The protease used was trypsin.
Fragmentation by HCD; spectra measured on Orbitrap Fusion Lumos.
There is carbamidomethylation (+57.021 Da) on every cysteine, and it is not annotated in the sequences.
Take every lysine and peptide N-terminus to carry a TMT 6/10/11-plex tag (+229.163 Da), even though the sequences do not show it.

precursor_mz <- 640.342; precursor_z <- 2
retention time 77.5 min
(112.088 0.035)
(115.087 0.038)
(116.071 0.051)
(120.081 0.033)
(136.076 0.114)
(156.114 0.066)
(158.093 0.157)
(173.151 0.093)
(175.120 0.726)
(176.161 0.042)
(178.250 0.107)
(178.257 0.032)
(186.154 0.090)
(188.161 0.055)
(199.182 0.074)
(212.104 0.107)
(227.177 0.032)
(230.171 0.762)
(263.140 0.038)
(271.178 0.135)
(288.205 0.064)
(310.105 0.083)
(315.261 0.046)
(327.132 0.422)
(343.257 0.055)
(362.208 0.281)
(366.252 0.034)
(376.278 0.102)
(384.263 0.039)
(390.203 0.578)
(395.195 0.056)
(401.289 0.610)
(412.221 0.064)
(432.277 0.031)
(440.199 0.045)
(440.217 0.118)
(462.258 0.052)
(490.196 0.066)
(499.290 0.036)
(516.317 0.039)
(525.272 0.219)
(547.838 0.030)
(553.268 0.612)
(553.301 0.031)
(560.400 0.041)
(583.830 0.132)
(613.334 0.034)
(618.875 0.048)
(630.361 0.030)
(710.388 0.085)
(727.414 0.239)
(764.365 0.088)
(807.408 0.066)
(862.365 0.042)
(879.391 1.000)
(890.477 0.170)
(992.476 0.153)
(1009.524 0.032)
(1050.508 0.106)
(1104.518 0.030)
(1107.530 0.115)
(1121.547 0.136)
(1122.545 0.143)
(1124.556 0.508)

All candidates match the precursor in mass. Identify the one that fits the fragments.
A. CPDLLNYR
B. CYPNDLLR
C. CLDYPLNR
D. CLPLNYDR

The answer is B, CYPNDLLR.

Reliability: 0.99
Interpreted peaks: 175.120 (y1), 288.205 (y2), 401.289 (y3), 516.317 (y4), 630.361 (y5), 727.414 (y6), 890.477 (y7), 390.203 (b1), 553.268 (b2), 764.365 (b4), 879.391 (b5), 992.476 (b6), 158.093 (y1-17), 271.178 (y2-17), 384.263 (y3-17), 499.290 (y4-17), 613.334 (y5-17), 710.388 (y6-17), 862.365 (b5-17), 362.208 (a1), 525.272 (a2), 199.182 (int. LL-28), 212.104 (int. PN), 227.177 (int. LL), 327.132 (int. PND), 440.217 (int. PNDL), 490.196 (int. YPND), 553.301 (int. PNDLL), 112.088 (immonium R-17), 136.076 (immonium Y), 230.171 (whole tag)